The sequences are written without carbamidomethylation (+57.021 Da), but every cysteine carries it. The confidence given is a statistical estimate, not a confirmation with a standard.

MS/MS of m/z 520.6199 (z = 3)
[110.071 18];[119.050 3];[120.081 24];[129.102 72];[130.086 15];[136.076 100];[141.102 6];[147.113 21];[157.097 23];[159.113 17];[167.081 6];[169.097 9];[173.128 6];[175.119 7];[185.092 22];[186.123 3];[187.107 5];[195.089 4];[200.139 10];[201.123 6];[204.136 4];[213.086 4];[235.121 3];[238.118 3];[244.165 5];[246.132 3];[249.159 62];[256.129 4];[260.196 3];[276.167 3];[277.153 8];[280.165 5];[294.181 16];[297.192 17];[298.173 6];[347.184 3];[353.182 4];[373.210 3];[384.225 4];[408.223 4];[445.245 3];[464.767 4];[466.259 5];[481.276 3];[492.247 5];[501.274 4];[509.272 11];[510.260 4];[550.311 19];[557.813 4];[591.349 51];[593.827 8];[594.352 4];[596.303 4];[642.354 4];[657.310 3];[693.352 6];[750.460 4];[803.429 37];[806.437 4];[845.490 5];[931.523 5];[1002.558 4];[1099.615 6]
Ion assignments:
147.113  y1 +K
294.181  y2 +F
204.136  y3++ +I
591.349  y5 +PS
803.429  y7 +PD
931.523  y8 +K
1002.558  y9 +A
1099.615  y10 +P
550.311  y10++
593.827  y11++ +S
642.354  y12++ +P
277.153  b2 +YL
129.102  y1-H2O
130.086  y1-NH3
249.159  a2
141.102  int PA-CO
157.097  int PS-CO
167.081  int PS-H2O
169.097  int PA
173.128  int SI-CO
185.092  int PS
200.139  int AK
201.123  int SI
213.086  int PD
238.118  int SPA-H2O
256.129  int SPA
297.192  int PAK
353.182  int PSPA
384.225  int SPAK
445.245  int PSIF
481.276  int PSPAK
509.272  int PAKPD
120.081  imm. F
136.076  imm. Y
ID: YLPSPAKPDPSIFK (99%)
Modified residues: none; Molecular formula: C75H114N16O20; Calculated monoisotopic mass: 1558.8395 Da; Precursor error: -1.1 ppm; Matched intensity: 80%; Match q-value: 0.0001; Observed mass: 1558.838 Da; Residues whose order the peaks leave open: Y1-L2, P8-D9, P10-S11

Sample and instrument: The protein sample was treated with trypsin for digestion.